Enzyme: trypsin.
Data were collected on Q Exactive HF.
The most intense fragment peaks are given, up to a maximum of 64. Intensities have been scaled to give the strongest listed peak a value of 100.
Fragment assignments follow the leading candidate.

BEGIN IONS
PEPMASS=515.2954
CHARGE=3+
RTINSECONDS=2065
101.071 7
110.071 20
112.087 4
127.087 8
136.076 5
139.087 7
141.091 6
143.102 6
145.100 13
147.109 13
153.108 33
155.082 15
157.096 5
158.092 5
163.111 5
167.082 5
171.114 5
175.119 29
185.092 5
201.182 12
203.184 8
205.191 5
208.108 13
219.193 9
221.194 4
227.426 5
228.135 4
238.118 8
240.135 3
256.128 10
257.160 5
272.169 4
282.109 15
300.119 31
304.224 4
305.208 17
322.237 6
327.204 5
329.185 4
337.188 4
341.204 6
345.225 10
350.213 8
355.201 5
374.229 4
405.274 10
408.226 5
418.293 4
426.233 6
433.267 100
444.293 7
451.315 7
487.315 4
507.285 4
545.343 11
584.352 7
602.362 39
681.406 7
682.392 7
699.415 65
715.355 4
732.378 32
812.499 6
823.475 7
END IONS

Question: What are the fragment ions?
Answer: 175.119 [y1+]; 345.225 [y3+]; 444.293 [y4+]; 545.343 [y5+]; 602.362 [y6+]; 699.415 [y7+]; 350.213 [y7++]; 812.499 [y8+]; 433.267 [b1+]; 732.378 [b4+]; 158.092 [y1-NH3+]; 257.160 [y2-NH3+]; 584.352 [y6-H2O+]; 681.406 [y7-H2O+]; 682.392 [y7-NH3+]; 341.204 [y7-H2O++]; 715.355 [b4-NH3+]; 405.274 [a1+]; 127.087 [PG-CO internal]; 155.082 [PG internal]; 157.096 [PS-CO internal]; 167.082 [PS-H2O internal]; 171.114 [VA internal]; 185.092 [PS internal]; 238.118 [PGT-H2O internal]; 256.128 [PGT internal]; 282.109 [PSD-H2O internal]; 300.119 [PSD internal]; 355.201 [PGTV internal]; 426.233 [PGTVA internal]; 101.071 [immonium Q]; 112.087 [immonium R-NH3]

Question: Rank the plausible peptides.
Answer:
- [+304.2054]-QPSDLPGTVAVR: 99%

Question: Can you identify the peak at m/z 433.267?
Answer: Ion: b1+. m/z: 433.267. Corresponds to the first residue (Q), charge 1+.